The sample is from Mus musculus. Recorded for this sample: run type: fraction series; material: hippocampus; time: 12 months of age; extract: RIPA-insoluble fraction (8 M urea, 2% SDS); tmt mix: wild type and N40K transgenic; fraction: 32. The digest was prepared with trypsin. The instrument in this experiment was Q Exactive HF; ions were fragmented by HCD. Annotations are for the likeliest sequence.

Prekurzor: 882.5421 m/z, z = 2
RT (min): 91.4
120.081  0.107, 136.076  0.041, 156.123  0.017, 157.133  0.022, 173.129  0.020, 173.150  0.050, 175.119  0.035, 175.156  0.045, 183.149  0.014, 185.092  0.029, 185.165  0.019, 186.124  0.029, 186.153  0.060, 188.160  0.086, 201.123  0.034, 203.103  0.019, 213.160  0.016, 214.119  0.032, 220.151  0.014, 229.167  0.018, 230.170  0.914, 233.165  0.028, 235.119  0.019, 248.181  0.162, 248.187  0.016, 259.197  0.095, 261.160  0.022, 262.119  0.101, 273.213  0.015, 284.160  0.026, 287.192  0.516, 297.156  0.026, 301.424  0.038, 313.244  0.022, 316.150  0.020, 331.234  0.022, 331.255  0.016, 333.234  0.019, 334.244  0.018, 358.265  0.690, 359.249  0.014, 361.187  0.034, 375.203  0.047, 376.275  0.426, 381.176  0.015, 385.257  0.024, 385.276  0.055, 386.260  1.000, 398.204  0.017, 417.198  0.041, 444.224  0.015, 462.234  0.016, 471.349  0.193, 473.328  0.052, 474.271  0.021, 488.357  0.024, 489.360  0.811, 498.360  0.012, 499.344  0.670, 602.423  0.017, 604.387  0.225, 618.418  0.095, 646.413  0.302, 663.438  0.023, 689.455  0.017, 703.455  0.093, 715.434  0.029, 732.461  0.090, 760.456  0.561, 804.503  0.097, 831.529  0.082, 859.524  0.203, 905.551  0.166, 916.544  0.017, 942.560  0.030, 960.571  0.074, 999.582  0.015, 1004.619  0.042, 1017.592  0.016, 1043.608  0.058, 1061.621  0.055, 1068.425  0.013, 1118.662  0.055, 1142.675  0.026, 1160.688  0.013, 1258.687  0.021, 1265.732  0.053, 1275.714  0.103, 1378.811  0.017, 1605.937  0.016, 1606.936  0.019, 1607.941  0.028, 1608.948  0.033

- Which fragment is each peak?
  376.275 y1 | 489.360 y2 | 604.387 y3 | 703.455 y4 | 804.503 y5 | 905.551 y6 | 1004.619 y7 | 1118.662 y8 | 1265.732 y9 | 1378.811 y10 | 287.192 b1 | 386.260 b2 | 499.344 b3 | 646.413 b4 | 760.456 b5 | 859.524 b6 | 960.571 b7 | 1061.621 b8 | 1160.688 b9 | 1275.714 b10 | 359.249 y1-NH3 | 942.560 b7-H2O | 1043.608 b8-H2O | 1142.675 b9-H2O | 1258.687 b10-NH3 | 259.197 a1 | 358.265 a2 | 471.349 a3 | 618.418 a4 | 732.461 a5 | 831.529 a6 | 173.129 internal VT-CO | 185.092 internal TT-H2O | 185.165 internal VI-CO | 186.124 internal NV-CO | 201.123 internal VT | 203.103 internal TT | 213.160 internal VI | 214.119 internal NV | 233.165 internal IF-CO | 261.160 internal IF | 262.119 internal FN | 316.150 internal TVD | 361.187 internal FNV | 375.203 internal IFN | 417.198 internal TTVD | 462.234 internal FNVT | 474.271 internal VIFN | 120.081 immonium F | 230.170 whole tag

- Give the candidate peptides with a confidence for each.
  [+229.1629]-GVIFNVTTVDLK[+229.1629]
Reliability: 0.99

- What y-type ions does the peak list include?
  y1, y2, y3, y4, y5, y6, y7, y8, y9 and y10.